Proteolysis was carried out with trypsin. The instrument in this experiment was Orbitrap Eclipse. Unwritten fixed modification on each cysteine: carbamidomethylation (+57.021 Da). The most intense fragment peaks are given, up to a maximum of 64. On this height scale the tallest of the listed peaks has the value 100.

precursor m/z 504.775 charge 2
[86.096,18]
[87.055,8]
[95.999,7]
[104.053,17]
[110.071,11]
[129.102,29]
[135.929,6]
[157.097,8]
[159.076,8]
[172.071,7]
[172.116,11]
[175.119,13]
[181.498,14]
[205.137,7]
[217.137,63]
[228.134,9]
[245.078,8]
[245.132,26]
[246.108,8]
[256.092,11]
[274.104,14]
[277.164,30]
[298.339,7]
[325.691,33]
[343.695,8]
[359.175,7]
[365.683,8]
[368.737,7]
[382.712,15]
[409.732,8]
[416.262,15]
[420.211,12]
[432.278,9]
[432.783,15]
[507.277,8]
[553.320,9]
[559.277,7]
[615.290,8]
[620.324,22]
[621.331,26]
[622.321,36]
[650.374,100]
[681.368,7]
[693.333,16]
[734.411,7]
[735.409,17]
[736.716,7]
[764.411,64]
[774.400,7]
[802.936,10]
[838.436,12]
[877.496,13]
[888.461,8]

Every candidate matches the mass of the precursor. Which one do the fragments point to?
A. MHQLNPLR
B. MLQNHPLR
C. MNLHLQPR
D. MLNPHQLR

Final answer: D, MLNPHQLR. The counts of b and y ions that match are 2 for A, 5 for B, 5 for C and 11 for D.

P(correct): 0.99
Fragment assignments: 86.10 imm(L/I); 87.06 imm(N); 104.05 imm(M); 110.07 imm(H); 175.12 y1; 217.14 a2; 228.13 int. LN; 245.13 b2; 277.16 y4^2+; 325.69 y5^2+; 359.18 b3; 382.71 y6^2+; 416.26 y3; 553.32 y4; 650.37 y5; 764.41 y6; 877.50 y7